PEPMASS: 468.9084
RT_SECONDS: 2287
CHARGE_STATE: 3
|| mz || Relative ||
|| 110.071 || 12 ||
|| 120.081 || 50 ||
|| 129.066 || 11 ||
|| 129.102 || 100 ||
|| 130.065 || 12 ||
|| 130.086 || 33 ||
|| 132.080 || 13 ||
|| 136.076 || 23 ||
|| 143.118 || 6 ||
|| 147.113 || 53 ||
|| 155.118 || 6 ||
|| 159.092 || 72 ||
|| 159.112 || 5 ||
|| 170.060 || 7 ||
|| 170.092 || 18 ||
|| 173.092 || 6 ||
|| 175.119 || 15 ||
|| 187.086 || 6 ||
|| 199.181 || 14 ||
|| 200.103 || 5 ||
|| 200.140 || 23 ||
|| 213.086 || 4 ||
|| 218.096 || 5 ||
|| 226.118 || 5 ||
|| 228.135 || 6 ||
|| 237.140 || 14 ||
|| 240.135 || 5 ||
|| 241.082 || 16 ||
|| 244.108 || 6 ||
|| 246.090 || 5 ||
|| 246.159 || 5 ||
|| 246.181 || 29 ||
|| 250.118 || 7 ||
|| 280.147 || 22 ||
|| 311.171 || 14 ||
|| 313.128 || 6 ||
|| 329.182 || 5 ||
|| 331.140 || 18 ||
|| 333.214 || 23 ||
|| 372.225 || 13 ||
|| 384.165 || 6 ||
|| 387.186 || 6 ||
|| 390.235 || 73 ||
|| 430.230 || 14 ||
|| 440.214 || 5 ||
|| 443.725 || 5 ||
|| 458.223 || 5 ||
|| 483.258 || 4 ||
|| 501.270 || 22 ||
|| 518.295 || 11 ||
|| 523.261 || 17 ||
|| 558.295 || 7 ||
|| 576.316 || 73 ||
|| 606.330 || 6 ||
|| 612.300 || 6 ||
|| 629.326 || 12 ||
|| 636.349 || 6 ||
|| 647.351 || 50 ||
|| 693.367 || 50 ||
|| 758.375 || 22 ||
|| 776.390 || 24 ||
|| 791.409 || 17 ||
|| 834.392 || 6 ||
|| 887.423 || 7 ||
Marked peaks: 129.102 [y1-18], 130.086 [y1-17], 147.113 [y1], 159.092 [imm(W)], 173.092 [internal TA], 200.103 [internal AQ], 200.140 [b2], 244.108 [internal WG], 246.181 [y2], 280.147 [y5-17(2+)], 311.171 [b3-18], 313.128 [internal WGS-18], 329.182 [b3], 331.140 [internal WGS], 333.214 [y3], 372.225 [y4-18], 390.235 [y4], 430.230 [b4], 443.725 [y8-18(2+)], 483.258 [b5-18], 501.270 [b5], 576.316 [y5], 612.300 [b6-17], 629.326 [b6], 647.351 [y6], 758.375 [b7], 776.390 [y7], 887.423 [y8-17]
Leading candidate: AKETAQEAWGSVK
Confidence: secure, 99%
Could also be: none found
Mods: none; Molecular formula: C61H97N17O21; Theoretical neutral mass: 1403.7045 Da; Error: -0.8 ppm; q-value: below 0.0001

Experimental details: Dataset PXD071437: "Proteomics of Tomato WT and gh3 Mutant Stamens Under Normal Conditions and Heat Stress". Organism of origin: Solanum lycopersicum. Conditions of this sample: strain: Micro-Tom; material: stamens from 10 mm floral buds. Enzymatic digestion was performed using trypsin. Instrument | Q Exactive.